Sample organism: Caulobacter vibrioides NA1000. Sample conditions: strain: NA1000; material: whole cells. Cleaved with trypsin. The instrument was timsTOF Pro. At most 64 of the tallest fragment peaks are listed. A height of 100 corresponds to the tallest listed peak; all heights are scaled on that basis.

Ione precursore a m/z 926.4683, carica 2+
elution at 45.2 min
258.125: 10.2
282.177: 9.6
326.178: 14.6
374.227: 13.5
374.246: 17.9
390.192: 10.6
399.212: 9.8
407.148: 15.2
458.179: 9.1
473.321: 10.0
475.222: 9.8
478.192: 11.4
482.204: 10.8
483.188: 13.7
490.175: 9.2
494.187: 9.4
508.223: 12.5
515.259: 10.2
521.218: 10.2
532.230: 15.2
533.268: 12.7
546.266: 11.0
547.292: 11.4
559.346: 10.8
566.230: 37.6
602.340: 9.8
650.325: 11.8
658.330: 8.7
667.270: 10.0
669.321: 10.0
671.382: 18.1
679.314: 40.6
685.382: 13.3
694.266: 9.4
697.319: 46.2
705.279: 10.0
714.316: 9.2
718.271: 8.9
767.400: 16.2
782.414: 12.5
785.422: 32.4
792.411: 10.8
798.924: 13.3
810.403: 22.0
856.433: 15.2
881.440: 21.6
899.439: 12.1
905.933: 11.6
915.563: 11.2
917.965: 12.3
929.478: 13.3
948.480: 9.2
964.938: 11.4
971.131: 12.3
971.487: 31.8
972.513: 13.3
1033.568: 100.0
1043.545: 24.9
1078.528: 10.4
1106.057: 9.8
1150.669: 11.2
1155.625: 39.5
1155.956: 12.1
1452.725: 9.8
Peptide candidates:
  N[Deamidated]GFYTLIADANPAVQTR: 75%
Fragment assignments: 483.188 [b4] | 566.230 [b5-H2O] | 669.321 [a6] | 671.382 [y6] | 679.314 [b6-H2O] | 685.382 [y13^2] | 697.319 [b6] | 785.422 [y7] | 810.403 [b7] | 881.440 [b8] | 917.965 [p-NH3^2] | 971.487 [y9] | 1155.625 [y11]